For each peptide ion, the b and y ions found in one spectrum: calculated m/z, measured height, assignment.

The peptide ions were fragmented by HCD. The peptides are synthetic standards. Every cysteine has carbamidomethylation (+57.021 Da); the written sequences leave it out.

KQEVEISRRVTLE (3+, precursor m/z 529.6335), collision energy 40
mz 148.060 abund 16 (y1+);
mz 257.161 abund 2 (b2+);
mz 261.145 abund 7 (y2+);
mz 430.751 abund 2 (y7++);
mz 485.769 abund 1 (b8++);
mz 487.293 abund 18 (y8++);
mz 551.814 abund 5 (y9++);
mz 601.349 abund 32 (y10++);
mz 614.314 abund 1 (b5+);
mz 617.362 abund 4 (y5+);
mz 665.870 abund 64 (y11++);
mz 729.899 abund 100 (y12++)

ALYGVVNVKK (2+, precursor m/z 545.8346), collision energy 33
mz 147.113 abund 13 (y1+);
mz 185.128 abund 38 (b2+);
mz 275.208 abund 19 (y2+);
mz 343.732 abund 3 (y6++);
mz 348.192 abund 4 (b3+);
mz 372.242 abund 5 (y7++);
mz 374.276 abund 9 (y3+);
mz 405.213 abund 6 (b4+);
mz 453.774 abund 46 (y8++);
mz 488.319 abund 23 (y4+);
mz 504.282 abund 2 (b5+);
mz 510.316 abund 7 (y9++);
mz 587.388 abund 41 (y5+);
mz 686.456 abund 18 (y6+);
mz 743.477 abund 100 (y7+);
mz 906.541 abund 87 (y8+);
mz 1019.625 abund 1 (y9+)

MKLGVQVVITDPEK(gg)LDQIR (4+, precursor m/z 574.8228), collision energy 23
mz 175.119 abund 3 (y1+);
mz 260.143 abund 5 (b2+);
mz 288.203 abund 2 (y2+);
mz 329.191 abund 14 (b6++);
mz 378.725 abund 21 (b7++);
mz 416.262 abund 5 (y3+);
mz 428.260 abund 17 (b8++);
mz 430.248 abund 1 (b4+);
mz 443.759 abund 2 (y6++);
mz 481.260 abund 5 (y11+++);
mz 484.802 abund 4 (b9++);
mz 508.280 abund 2 (y7++);
mz 514.282 abund 7 (y12+++);
mz 529.317 abund 5 (b5+);
mz 531.289 abund 10 (y4+);
mz 535.326 abund 2 (b10++);
mz 547.305 abund 3 (y13+++);
mz 556.807 abund 69 (y8++);
mz 589.992 abund 2 (y14+++);
mz 592.839 abund 7 (b11++);
mz 614.320 abund 15 (y9++);
mz 644.373 abund 9 (y5+);
mz 657.375 abund 19 (b6+);
mz 664.844 abund 51 (y10++);
mz 679.716 abund 5 (y17+++);
mz 721.386 abund 100 (y11++);
mz 756.444 abund 34 (b7+);
mz 770.920 abund 51 (y12++);
mz 820.454 abund 19 (y13++);
mz 826.956 abund 2 (b14++);
mz 855.512 abund 14 (b8+);
mz 886.510 abund 2 (y6+);
mz 968.596 abund 1 (b9+);
mz 1112.606 abund 5 (y8+);
mz 1227.633 abund 1 (y9+);
mz 1328.680 abund 1 (y10+)

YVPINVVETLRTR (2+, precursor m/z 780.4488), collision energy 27
mz 175.119 abund 4 (y1+);
mz 263.139 abund 3 (b2+);
mz 276.167 abund 2 (y2+);
mz 544.315 abund 2 (y9++);
mz 646.399 abund 6 (y5+);
mz 649.383 abund 100 (y11++);
mz 698.917 abund 3 (y12++);
mz 775.442 abund 3 (y6+);
mz 874.510 abund 3 (y7+);
mz 914.498 abund 2 (b8+);
mz 973.579 abund 3 (y8+);
mz 1087.622 abund 3 (y9+);
mz 1200.706 abund 2 (y10+);
mz 1297.759 abund 4 (y11+);
mz 1385.779 abund 2 (b12+)

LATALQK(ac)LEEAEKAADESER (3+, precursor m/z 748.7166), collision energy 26
mz 175.119 abund 6 (y1+);
mz 185.128 abund 27 (b2+);
mz 286.176 abund 21 (b3+);
mz 357.213 abund 13 (b4+);
mz 391.194 abund 4 (y3+);
mz 453.220 abund 5 (y8++);
mz 470.297 abund 9 (b5+);
mz 517.741 abund 2 (y9++);
mz 520.236 abund 12 (y4+);
mz 553.260 abund 6 (y10++);
mz 598.356 abund 4 (b6+);
mz 617.781 abund 9 (y11++);
mz 635.263 abund 9 (y5+);
mz 682.302 abund 22 (y12++);
mz 706.300 abund 12 (y6+);
mz 738.844 abund 46 (y13++);
mz 768.461 abund 5 (b7+);
mz 777.337 abund 16 (y7+);
mz 823.897 abund 72 (y14++);
mz 881.545 abund 1 (b8+);
mz 887.926 abund 98 (y15++);
mz 905.432 abund 6 (y8+);
mz 944.468 abund 100 (y16++);
mz 979.987 abund 64 (y17++);
mz 1030.511 abund 96 (y18++);
mz 1034.475 abund 4 (y9+);
mz 1066.029 abund 23 (y19++);
mz 1105.512 abund 5 (y10+);
mz 1234.555 abund 3 (y11+);
mz 1363.597 abund 4 (y12+);
mz 1476.681 abund 3 (y13+)

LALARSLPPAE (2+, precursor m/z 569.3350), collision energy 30
mz 148.060 abund 13 (y1+);
mz 185.128 abund 16 (b2+);
mz 298.213 abund 2 (b3+);
mz 316.150 abund 19 (y3+);
mz 363.237 abund 5 (b7++);
mz 411.763 abund 32 (b8++);
mz 413.203 abund 100 (y4+);
mz 460.290 abund 12 (b9++);
mz 495.808 abund 4 (b10++);
mz 612.383 abund 9 (b6+);
mz 725.467 abund 93 (b7+);
mz 769.420 abund 5 (y7+);
mz 822.520 abund 6 (b8+);
mz 840.457 abund 9 (y8+);
mz 953.541 abund 16 (y9+);
mz 990.609 abund 14 (b10+);
mz 1024.579 abund 6 (y10+)

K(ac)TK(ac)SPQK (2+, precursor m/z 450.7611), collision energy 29
mz 147.113 abund 92 (y1+);
mz 272.160 abund 36 (b2+);
mz 372.224 abund 76 (y3+);
mz 459.256 abund 67 (y4+);
mz 529.298 abund 63 (b4+);
mz 629.362 abund 99 (y5+);
mz 730.409 abund 100 (y6+)

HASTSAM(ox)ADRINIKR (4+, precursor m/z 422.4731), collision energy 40
mz 175.119 abund 89 (y1+);
mz 209.103 abund 100 (b2+);
mz 278.130 abund 12 (b6++);
mz 296.135 abund 16 (b3+);
mz 303.214 abund 14 (y2+);
mz 397.183 abund 12 (b4+);
mz 400.267 abund 38 (y6++);
mz 416.298 abund 8 (y3+);
mz 457.780 abund 14 (y7++);
mz 484.215 abund 13 (b5+);
mz 493.299 abund 47 (y8++);
mz 530.341 abund 11 (y4+);
mz 555.252 abund 10 (b6+);
mz 566.816 abund 5 (y9++);
mz 602.335 abund 1 (y10++);
mz 643.425 abund 9 (y5+)

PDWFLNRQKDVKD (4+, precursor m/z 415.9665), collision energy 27
mz 134.045 abund 7 (y1+);
mz 213.087 abund 5 (b2+);
mz 262.140 abund 12 (y2+);
mz 302.669 abund 1 (y5++);
mz 361.208 abund 5 (y3+);
mz 399.166 abund 5 (b3+);
mz 434.219 abund 2 (b10+++);
mz 476.235 abund 3 (y4+);
mz 483.593 abund 2 (y11+++);
mz 501.770 abund 12 (y8++);
mz 509.940 abund 1 (b12+++);
mz 521.935 abund 6 (y12+++);
mz 546.235 abund 6 (b4+);
mz 558.312 abund 8 (y9++);
mz 604.330 abund 100 (y5+);
mz 631.846 abund 11 (y10++)

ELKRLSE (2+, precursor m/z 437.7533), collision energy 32
mz 148.060 abund 38 (y1+);
mz 235.092 abund 32 (y2+);
mz 243.134 abund 3 (b2+);
mz 316.690 abund 13 (y5++);
mz 320.711 abund 3 (b5++);
mz 364.227 abund 52 (b6++);
mz 373.232 abund 35 (y6++);
mz 504.278 abund 53 (y4+);
mz 527.330 abund 5 (b4+);
mz 632.373 abund 100 (y5+);
mz 640.414 abund 4 (b5+);
mz 727.446 abund 15 (b6+);
mz 745.457 abund 14 (y6+)